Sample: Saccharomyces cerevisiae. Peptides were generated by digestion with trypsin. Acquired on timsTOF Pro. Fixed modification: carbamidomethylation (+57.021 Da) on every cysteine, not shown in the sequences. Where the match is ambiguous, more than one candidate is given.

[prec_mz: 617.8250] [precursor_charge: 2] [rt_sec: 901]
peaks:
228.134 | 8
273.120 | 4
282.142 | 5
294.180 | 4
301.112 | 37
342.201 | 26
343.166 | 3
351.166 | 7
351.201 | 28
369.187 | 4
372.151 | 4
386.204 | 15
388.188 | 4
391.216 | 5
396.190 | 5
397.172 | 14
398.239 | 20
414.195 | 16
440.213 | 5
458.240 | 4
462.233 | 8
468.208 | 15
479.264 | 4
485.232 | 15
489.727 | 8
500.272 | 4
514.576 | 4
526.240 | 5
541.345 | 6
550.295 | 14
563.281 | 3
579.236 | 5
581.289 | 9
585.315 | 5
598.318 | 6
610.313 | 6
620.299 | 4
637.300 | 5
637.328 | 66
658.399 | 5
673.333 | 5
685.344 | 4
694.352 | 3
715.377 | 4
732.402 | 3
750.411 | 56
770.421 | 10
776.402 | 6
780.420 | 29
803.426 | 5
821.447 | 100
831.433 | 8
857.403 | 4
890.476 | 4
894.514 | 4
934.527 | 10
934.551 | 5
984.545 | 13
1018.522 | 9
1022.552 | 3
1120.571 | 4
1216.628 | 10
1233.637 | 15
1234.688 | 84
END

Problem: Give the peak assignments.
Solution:
- 228.134: internal NL
- 273.120: a3
- 294.180: y2
- 301.112: b3
- 351.201: y3
- 386.204: a4
- 396.190: b4-H2O
- 397.172: b4-NH3
- 414.195: b4
- 462.233: y4-NH3
- 468.208: b5-NH3
- 479.264: y4
- 485.232: b5
- 550.295: y5
- 581.289: b6-NH3
- 598.318: b6
- 620.299: y6-NH3
- 637.328: y6
- 685.344: b7
- 732.402: y7-H2O
- 750.411: y7
- 803.426: y8-H2O
- 821.447: y8
- 934.527: y9

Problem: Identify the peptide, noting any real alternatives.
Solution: ADNLAISAQGFK
Probability correct: 99%

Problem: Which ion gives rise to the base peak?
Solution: Ion: y8. m/z: 821.447. Corresponds to the last 8 residues (AISAQGFK), charge 1+.

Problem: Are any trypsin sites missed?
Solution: None present.